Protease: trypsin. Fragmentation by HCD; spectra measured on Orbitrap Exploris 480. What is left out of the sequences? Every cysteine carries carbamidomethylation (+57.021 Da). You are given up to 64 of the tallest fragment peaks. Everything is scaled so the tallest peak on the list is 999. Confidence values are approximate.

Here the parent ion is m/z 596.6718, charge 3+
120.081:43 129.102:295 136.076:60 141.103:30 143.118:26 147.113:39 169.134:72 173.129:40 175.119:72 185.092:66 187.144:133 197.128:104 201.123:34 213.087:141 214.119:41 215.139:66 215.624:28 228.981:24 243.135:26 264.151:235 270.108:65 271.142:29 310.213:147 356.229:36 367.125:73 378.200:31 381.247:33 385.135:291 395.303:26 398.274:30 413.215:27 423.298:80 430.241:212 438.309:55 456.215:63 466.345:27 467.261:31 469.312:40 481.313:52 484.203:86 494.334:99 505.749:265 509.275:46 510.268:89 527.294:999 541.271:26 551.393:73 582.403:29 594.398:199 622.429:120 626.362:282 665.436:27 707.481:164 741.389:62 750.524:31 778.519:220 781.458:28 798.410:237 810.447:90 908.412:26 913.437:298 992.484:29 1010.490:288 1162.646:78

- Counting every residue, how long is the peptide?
  The peptide has 18 residues.

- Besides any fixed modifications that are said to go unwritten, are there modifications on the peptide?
  No.

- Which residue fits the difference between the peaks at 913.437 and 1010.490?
  The spacing comes out at 97.053. That corresponds to proline (P), residue mass 97.053.

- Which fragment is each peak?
  175.119 -> y1+ +R | 430.241 -> y4+ +PGT | 215.624 -> y4++ | 527.294 -> y5+ +P | 264.151 -> y5++ | 626.362 -> y6+ +V | 741.389 -> y7+ +D | 798.410 -> y8+ +G | 913.437 -> y9+ +D | 1010.490 -> y10+ +P | 505.749 -> y10++ | 541.271 -> y11++ +A | 481.313 -> b5+ | 594.398 -> b6+ +L | 707.481 -> b7+ +L | 778.519 -> b8+ +A | 1162.646 -> b12+ | 413.215 -> y4-NH3+ | 510.268 -> y5-NH3+ | 992.484 -> y10-H2O+ | 381.247 -> b8-NH3++ | 129.102 -> a2+ | 750.524 -> a8+ | 169.134 -> int(PV-CO) | 185.092 -> int(PD-CO) | 197.128 -> int(PV) | 213.087 -> int(PD) | 270.108 -> int(PDG) | 310.213 -> int(PVL) | 385.135 -> int(PDGD) | 423.298 -> int(PVLL) | 438.309 -> int(KPVL) | 484.203 -> int(PDGDV) | 494.334 -> int(PVLLA)

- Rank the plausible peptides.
  GVKPVLLAPDGDVPPGTR 99%

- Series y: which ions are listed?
  y1, y4, y5, y6, y7, y8, y9, y10 and y11.

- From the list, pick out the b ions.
  b5, b6, b7, b8 and b12.